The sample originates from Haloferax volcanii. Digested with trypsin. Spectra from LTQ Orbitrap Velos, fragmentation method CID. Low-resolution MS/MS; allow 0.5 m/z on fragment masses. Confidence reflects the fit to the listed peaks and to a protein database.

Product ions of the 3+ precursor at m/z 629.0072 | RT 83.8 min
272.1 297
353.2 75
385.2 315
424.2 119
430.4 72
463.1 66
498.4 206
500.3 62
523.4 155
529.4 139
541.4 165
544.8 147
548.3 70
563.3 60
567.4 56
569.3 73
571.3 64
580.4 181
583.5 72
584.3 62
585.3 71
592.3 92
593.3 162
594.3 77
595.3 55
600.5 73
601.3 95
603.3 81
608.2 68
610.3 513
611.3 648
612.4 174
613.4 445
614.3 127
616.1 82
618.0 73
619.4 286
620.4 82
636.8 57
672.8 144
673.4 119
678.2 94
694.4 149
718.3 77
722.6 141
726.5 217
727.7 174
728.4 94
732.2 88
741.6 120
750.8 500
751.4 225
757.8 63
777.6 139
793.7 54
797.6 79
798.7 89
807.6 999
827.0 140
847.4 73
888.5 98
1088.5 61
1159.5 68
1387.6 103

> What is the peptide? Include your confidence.
EQLAVEAFAEALDIIPR (confidence 0.98)

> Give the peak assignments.
272.1 -> y2; 353.2 -> b3-H2O; 385.2 -> y3; 424.2 -> b4-H2O; 498.4 -> y4; 523.4 -> b5-H2O; 541.4 -> b5; 544.8 -> b10 2+; 571.3 -> b11-H2O 2+; 580.4 -> b11 2+; 608.2 -> y11 2+; 613.4 -> y5; 614.3 -> y5 iso1; 636.8 -> b12 2+; 672.8 -> y12 2+; 694.4 -> b13 2+; 722.6 -> y13 2+; 726.5 -> y6; 750.8 -> b14 2+; 757.8 -> y14 2+; 797.6 -> y7; 798.7 -> b15-H2O 2+; 807.6 -> b15 2+; 888.5 -> b8; 1088.5 -> b10; 1159.5 -> b11; 1387.6 -> b13

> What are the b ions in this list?
b5, b8, b10, b11, b12, b13, b14 and b15.

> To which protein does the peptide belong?
Thermosome subunit 1 (cct1, O30561), residues 431 to 447.

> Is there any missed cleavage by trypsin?
There are none.